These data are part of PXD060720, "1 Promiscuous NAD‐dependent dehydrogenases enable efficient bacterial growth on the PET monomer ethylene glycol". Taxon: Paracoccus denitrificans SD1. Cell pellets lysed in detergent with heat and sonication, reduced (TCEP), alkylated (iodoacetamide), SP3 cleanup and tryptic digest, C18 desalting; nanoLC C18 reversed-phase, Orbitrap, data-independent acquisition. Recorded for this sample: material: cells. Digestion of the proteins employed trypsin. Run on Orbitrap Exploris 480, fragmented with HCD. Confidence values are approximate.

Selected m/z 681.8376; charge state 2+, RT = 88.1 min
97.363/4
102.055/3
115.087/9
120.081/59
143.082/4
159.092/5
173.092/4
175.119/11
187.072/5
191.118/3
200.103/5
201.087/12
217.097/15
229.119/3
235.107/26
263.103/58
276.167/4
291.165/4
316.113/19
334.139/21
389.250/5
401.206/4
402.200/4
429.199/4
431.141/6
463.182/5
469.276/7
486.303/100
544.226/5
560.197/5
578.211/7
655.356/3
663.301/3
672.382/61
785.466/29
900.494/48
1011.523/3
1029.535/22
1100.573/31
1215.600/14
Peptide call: FDAEDLWPLTR
ID confidence: 0.99
Mods: none; Chemical formula: C63H91N15O19; Theoretical neutral mass: 1361.6616 Da; Error: -0.7 ppm; Share of listed intensity explained: 91%; Cleavages seen: 10 of 10; From protein: Glutamate--tRNA ligase 1 (gltX1, A1B0F1); Protein positions: 300-310; Species: Paracoccus denitrificans; Measured neutral mass: 1361.661 Da; Stretches of unproven order: none
Explained peaks: y1 (175.119); y2 (276.167); y3 (389.250); y4 (486.303); y5 (672.382); y6 (785.466); y7 (900.494); y8 (1029.535); y9 (1100.573); y10 (1215.600); b2 (263.103); b3 (334.139); b4 (463.182); b5 (578.211); y4-17 (469.276); y5-17 (655.356); y8-18 (1011.523); b5-18 (560.197); a2 (235.107); int(AE-28) (173.092); int(DA) (187.072); int(AE) (201.087); int(DL) (229.119); int(DAE) (316.113); int(AEDL) (429.199); int(DAED) (431.141); imm. E (102.055); imm. F (120.081); imm. W (159.092)